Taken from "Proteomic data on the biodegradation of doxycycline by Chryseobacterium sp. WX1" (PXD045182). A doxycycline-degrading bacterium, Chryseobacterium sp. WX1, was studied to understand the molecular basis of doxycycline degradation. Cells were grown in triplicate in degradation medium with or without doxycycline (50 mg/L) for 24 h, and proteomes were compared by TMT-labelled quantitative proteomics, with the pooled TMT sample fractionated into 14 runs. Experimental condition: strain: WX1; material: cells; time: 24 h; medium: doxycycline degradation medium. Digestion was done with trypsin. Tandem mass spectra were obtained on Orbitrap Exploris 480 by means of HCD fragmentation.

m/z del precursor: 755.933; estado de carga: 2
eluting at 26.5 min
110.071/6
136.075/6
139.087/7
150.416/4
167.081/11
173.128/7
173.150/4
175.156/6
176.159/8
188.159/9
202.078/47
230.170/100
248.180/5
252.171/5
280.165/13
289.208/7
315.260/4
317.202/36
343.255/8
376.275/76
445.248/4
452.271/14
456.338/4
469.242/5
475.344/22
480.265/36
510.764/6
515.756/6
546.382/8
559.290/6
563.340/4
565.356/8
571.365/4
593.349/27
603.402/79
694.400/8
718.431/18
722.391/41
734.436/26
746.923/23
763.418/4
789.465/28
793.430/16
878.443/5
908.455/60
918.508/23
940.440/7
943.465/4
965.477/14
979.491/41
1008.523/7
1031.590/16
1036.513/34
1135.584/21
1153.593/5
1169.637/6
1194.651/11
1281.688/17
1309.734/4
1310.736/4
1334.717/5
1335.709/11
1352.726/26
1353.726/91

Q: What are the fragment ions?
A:
136.075  immonium Y
230.170  tag ion
289.208  a1
317.202  b1
376.275  y1
452.271  a2
475.344  y2
480.265  b2
546.382  y3
565.356  a3
593.349  b3
603.402  y4
694.400  a4
718.431  y5
722.391  b4
746.923  precursor-H2O++
789.465  y6
793.430  b5
908.455  b6
918.508  y7
965.477  b7
1008.523  a8
1031.590  y8
1036.513  b8
1135.584  b9
1194.651  y9

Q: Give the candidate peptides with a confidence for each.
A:
* [+229.1629]-SYLQ[+0.9840]ADGAVK[+229.1629] (prob. 0.99)

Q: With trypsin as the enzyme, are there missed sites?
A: No missed sites.

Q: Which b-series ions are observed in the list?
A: b1, b2, b3, b4, b5, b6, b7, b8 and b9.